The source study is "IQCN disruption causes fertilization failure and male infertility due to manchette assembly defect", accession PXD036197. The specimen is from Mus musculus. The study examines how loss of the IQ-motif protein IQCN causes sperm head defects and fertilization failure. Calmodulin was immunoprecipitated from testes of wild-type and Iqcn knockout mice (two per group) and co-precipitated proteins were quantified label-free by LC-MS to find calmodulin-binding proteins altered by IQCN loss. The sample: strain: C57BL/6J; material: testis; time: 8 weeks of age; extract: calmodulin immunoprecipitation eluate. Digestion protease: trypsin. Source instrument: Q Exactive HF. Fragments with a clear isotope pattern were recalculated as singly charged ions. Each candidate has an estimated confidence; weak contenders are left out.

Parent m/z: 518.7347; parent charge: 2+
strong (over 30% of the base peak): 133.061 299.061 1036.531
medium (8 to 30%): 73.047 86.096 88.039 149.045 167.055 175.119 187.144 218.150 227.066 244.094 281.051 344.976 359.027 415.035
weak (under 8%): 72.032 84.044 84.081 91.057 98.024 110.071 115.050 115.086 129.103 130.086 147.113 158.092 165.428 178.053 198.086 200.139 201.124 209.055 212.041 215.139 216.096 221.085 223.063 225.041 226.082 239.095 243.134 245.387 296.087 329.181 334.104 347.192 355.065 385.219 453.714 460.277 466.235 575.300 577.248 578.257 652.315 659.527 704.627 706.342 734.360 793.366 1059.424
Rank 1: DQSMDLEAK 0.99
Molecular formula: C41H69N11O18S
Calculated monoisotopic mass: 1035.4543 Da
Precursor error: +0.6 ppm
Intensity explained: 25%
Backbone bonds with an ion: 7 of 8
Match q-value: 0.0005
Neutral mass: 1035.455 Da
Annotated peaks: 147.113 = y1 | 218.150 = y2 | 347.192 = y3 | 460.277 = y4 | 575.300 = y5 | 706.342 = y6 | 793.366 = y7 | 244.094 = b2 | 129.103 = y1-H2O | 130.086 = y1-NH3 | 200.139 = y2-H2O | 201.124 = y2-NH3 | 329.181 = y3-H2O | 226.082 = b2-H2O | 227.066 = b2-NH3 | 88.039 = a1 | 216.096 = a2 | 334.104 = internal SMD | 84.044 = Imm-E-H2O | 84.081 = Imm-K-NH3 | 86.096 = Imm-L/I